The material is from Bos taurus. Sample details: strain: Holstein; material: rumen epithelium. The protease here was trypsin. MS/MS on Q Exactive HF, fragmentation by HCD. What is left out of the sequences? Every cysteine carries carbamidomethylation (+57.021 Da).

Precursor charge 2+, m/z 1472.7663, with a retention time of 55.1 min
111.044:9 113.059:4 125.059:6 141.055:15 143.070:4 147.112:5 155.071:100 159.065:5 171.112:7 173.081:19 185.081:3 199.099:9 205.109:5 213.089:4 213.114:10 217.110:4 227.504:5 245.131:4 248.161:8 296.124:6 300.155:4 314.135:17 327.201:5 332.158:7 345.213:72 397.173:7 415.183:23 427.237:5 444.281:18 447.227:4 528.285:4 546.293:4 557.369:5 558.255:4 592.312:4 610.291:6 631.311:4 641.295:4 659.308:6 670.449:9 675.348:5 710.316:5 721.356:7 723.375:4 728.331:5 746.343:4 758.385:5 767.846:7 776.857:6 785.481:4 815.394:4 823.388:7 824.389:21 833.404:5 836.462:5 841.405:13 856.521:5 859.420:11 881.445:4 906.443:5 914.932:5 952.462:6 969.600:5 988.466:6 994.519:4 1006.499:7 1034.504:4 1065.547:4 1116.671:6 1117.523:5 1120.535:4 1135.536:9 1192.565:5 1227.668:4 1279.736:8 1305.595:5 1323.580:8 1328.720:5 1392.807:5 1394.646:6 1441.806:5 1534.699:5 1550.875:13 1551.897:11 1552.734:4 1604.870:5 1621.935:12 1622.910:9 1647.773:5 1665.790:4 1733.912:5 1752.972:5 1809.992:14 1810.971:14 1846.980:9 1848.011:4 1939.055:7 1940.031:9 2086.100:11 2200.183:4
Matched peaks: y1 +K 147.112 | y2 +T 248.161 | y3 +P 345.213 | y4 +V 444.281 | y5 +L 557.369 | y6 +L 670.449 | y7 +D 785.481 | y8 +A 856.521 | y9 +L 969.600 | y10 +F 1116.671 | y11 +Y 1279.736 | y12 +I 1392.807 | y14 +GT 1550.875 | y15 +A 1621.935 | y16 +M 1752.972 | y17 +G 1809.992 | y18 +E 1939.055 | y19 +F 2086.100 | b3 +TPD 314.135 | b4 +T 415.183 | b6 +PF 659.308 | b7 +S 746.343 | b8 +L 859.420 | b9 +F 1006.499 | b10 +E 1135.536 | b11 +G 1192.565 | b12 +M 1323.580 | b13 +A 1394.646 | b16 +GTI 1665.790 | y3-18 327.201 | y15-17 1604.870 | b3-18 296.124 | b4-18 397.173 | b6-18 641.295 | b7-18 728.331 | b8-18 841.405 | b9-18 988.466 | b10-18 1117.523 | b12-18 1305.595 | b15-18 1534.699 | b16-18 1647.773 | a2 171.112 | a6 631.311 | int(PD) 213.089 | int(PF) 245.131 | int(LAD) 300.155 | int(LFEG) 447.227 | int(PDTPF) 558.255 | int(PFSLF) 592.312 | int(PFSLFE) 721.356
Candidate: TPDTPFSLFEGMAGTIYFLADLLVPTK (confidence 98%)
Mods: none
Precursor error: +6.8 ppm
Matched intensity: 50%
Backbone bonds with an ion: 22 of 26
Species: Bos taurus
Observed mass: 2943.518 Da
Order not fixed by the main ion series: T1-D3, P5-F6, G14-T15